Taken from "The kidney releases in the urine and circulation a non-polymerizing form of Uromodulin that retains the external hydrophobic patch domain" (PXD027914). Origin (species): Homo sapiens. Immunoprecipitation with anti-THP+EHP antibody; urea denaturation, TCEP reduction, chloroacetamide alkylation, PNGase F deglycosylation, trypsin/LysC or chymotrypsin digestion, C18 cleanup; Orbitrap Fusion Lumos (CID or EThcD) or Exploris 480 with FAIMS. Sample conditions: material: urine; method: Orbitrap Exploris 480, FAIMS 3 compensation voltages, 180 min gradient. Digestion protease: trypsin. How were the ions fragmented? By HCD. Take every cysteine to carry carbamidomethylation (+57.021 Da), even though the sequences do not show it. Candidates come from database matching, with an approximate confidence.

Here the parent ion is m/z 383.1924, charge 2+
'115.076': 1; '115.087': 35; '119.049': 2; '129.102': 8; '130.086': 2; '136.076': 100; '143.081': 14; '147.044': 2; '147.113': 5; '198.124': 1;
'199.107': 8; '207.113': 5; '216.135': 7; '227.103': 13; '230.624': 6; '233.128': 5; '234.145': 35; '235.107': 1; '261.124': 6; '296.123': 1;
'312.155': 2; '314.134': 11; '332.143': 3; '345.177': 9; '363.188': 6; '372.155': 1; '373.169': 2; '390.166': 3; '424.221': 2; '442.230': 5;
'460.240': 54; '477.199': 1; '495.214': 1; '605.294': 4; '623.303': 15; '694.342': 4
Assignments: y(1)+ 147.113, y(2)+ 234.145, y(3)+ 363.188, y(4)+ 460.240, y(4)++ 230.624, y(5)+ 623.303, y(5)++ 312.155, y(6)+ 694.342, b(2)+ 143.081, y(1)-H2O+ 129.102, y(1)-NH3+ 130.086, y(2)-H2O+ 216.135, y(3)-H2O+ 345.177, y(4)-H2O+ 442.230, y(5)-H2O+ 605.294, a(2)+ 115.087, int PE-CO 199.107, int AY-CO 207.113, int PE 227.103, int YP-CO 233.128, int AY 235.107, int YP 261.124, int PES-H2O 296.123, int PES 314.134, int YPE-H2O 372.155, int YPE 390.166, int YPES 477.199, imm. Y 136.076
Best candidate: AAYPESK
Assignment confidence: 99%
Explained intensity: 96%
Cleavages seen: 6 of 6
Source protein: Immunoglobulin heavy constant alpha 1 (IGHA1, P01876)
Measured neutral mass: 764.370 Da